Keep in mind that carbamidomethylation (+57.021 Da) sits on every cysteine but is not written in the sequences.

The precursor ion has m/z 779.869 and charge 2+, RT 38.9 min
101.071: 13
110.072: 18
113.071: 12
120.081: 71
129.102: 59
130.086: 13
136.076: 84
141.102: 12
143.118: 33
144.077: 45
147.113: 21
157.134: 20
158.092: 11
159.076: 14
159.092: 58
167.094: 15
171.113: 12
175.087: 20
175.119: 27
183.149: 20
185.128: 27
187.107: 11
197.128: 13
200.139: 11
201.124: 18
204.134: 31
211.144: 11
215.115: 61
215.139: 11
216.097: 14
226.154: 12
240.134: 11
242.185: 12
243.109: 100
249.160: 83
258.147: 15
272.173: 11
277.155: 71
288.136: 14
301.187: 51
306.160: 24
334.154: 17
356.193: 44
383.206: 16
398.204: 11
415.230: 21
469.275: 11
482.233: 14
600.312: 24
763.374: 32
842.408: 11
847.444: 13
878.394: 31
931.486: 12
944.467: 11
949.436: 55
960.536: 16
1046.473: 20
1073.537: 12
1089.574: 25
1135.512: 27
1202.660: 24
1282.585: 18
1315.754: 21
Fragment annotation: none made
Proposed sequence: unknown
Precursor neutral mass: 1557.723 Da

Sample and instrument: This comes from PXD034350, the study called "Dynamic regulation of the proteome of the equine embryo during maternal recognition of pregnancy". Origin (species): Equus caballus. Sample conditions: material: embryo (conceptus). Digestion of the proteins employed trypsin. Acquisition: HCD on Q Exactive HF.